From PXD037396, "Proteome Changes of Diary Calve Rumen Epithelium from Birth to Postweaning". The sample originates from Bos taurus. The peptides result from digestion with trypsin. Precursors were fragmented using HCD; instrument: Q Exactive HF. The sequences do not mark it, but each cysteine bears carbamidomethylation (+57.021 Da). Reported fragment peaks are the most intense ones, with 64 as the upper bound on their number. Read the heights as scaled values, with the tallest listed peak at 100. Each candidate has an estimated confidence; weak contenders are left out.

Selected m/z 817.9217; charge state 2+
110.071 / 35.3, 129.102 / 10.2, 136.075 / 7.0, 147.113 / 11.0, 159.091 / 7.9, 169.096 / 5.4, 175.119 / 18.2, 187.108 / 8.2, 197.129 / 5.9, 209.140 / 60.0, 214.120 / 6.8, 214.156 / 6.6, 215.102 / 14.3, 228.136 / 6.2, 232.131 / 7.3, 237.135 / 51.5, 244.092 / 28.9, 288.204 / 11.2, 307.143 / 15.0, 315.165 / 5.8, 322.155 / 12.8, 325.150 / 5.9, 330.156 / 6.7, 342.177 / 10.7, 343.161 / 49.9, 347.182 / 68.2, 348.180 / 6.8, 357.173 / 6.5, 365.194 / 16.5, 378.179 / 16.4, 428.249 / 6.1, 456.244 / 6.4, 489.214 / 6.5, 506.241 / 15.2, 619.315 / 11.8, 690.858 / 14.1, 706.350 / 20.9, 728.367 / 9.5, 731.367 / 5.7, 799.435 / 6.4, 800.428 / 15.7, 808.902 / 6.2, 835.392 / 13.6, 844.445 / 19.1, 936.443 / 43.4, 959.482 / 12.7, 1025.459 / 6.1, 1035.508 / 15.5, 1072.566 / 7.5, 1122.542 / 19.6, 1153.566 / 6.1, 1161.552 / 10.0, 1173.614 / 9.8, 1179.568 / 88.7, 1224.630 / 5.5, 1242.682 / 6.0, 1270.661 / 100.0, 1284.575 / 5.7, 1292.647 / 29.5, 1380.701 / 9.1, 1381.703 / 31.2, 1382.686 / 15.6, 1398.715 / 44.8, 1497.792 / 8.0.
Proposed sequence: HVQPTLDLNEAELR
Assignment confidence: 0.90
Modifications: none; Formula: C70H115N21O24; Precursor error: -8.3 ppm; Neutral mass: 1633.829 Da
Fragment matches:
110.071  H immonium
175.119  y_1+
209.140  a_2+
228.136  int(VQ)
237.135  b_2+
244.092  int(NE)
288.204  y_2+
343.161  int(DLN)
347.182  b_3-H2O+
365.194  b_3+
456.244  int(LDLN)
690.858  y_12-H2O++
731.367  y_6+
844.445  y_7+
959.482  y_8+
1072.566  y_9+
1173.614  y_10+
1270.661  y_11+
1380.701  y_12-H2O+
1381.703  y_12-NH3+
1398.715  y_12+
1497.792  y_13+
Likely co-fragmented peptide: VNQIGSVTESLQACK [z=2] - y_1+ 147.113, b_2+ 214.120, y_2+ 307.143, b_3+ 342.177, y_3+ 378.179, y_4+ 506.241, b_8+ 799.435, y_8+ 936.443, y_9+ 1035.508, y_10+ 1122.542, y_11+ 1179.568, y_12+ 1292.647